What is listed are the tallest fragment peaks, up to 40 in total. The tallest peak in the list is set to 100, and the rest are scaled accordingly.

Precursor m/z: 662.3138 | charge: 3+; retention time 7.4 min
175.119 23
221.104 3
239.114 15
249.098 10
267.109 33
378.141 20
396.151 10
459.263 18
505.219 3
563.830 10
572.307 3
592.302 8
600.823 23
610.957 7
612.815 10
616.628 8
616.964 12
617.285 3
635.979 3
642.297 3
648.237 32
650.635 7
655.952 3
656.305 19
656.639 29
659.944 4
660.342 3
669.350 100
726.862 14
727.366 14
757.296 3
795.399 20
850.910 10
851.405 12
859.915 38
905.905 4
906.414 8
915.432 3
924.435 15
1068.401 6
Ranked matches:
  HEEHDHGPEALHRQHR | 0.99
Mods: none
Molecular formula: C82H121N33O26
Matched intensity: 87%
Taxon: Homo sapiens
Residues the ladder does not order: P8-E9, A10-H15
Peak identities:
y(1): 175.119
y(7)++: 459.263
y(9)++: 572.307
y(10)++: 600.823
y(11)++: 669.350
y(12)++: 726.862
y(13)++: 795.399
y(14)++: 859.915
y(15)++: 924.435
y(15)+++: 616.628
b(2): 267.109
b(3): 396.151
b(5): 648.237
b(15)++: 905.905
y(10)-NH3++: 592.302
y(11)-H2O++: 660.342
y(14)-H2O++: 850.910
y(14)-NH3++: 851.405
y(15)-H2O++: 915.432
b(2)-H2O: 249.098
b(3)-H2O: 378.141
a(2): 239.114
precursor-H2O+++: 656.305
precursor-NH3+++: 656.639
y(15)+++ 13C: 616.964
y(12)++ 13C: 727.366

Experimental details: This sample is of Homo sapiens origin. Recorded for this sample: strain: U2OS; treatment: hydroxyurea; time: 2 h; extract: His10-SUMO-2 conjugate purification (denaturing). Fragmentation = HCD.